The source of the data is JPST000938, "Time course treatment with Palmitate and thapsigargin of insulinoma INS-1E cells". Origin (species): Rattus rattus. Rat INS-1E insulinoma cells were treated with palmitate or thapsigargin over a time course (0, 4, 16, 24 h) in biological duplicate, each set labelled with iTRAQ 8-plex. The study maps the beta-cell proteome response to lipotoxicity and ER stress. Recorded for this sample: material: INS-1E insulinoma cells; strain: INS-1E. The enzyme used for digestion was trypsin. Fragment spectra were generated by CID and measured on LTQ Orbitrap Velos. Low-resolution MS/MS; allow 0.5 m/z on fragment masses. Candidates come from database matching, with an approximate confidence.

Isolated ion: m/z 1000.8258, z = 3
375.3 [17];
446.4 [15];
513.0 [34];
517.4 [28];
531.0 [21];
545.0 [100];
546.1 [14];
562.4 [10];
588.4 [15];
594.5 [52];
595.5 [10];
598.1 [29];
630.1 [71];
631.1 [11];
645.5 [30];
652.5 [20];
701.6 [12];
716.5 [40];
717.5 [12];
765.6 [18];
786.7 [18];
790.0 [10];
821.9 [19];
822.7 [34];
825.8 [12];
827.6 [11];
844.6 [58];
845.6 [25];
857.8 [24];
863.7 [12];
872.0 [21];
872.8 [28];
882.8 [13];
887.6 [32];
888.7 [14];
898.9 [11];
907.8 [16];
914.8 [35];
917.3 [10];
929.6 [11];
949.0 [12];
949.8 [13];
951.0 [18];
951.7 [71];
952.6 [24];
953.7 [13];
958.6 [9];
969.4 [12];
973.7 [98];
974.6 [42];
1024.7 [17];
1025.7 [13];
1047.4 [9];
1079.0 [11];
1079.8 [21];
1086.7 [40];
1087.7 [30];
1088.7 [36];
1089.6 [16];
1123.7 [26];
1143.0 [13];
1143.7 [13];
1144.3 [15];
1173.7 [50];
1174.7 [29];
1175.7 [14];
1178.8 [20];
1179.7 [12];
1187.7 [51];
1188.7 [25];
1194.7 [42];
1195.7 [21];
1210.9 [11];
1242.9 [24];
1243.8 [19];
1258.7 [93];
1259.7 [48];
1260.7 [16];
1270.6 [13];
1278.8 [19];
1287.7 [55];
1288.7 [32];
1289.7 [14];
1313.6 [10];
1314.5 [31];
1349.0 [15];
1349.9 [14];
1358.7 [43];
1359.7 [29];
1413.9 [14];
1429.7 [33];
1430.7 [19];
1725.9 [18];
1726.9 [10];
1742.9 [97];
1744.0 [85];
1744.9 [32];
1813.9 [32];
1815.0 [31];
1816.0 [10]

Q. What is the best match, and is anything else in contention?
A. [iTRAQ8plex]-M[Oxidation]AEIGEHVAPSEAANSLEQAQAAAER
Estimated probability: 0.99

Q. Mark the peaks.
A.
375.3  y3
446.4  y4
517.4  y5
545.0  b7²⁺
594.5  b8²⁺
630.1  b9²⁺
645.5  y6
652.5  b3
716.5  y7
717.5  y7+i
765.6  b4
786.7  b12²⁺
821.9  b13²⁺
844.6  y8
845.6  y8+i
857.8  b14²⁺
872.0  y17²⁺
907.8  y18²⁺
914.8  b15²⁺
951.7  b6
952.6  b6+i
973.7  y9
974.6  y9+i
1079.0  b18²⁺
1086.7  y10
1087.7  y10+i
1088.7  b7
1089.6  b7+i
1143.0  b19²⁺
1173.7  y11
1174.7  y11+i
1178.8  b20²⁺
1187.7  b8
1188.7  b8+i
1242.9  b21²⁺
1258.7  b9
1259.7  b9+i
1287.7  y12
1288.7  y12+i
1358.7  y13
1359.7  y13+i
1413.9  b25²⁺
1429.7  y14
1430.7  y14+i
1742.9  y17
1744.0  y17+i
1813.9  y18
1815.0  y18+i

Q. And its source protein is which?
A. Multifunctional protein CAD (Cad, A0A8I5ZMM2, Rattus norvegicus), residues 601 to 626.

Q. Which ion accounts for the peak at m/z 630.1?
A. The peak at m/z 630.1 belongs to b9²⁺, i.e. the first 9 residues (MAEIGEHVA), charge 2+.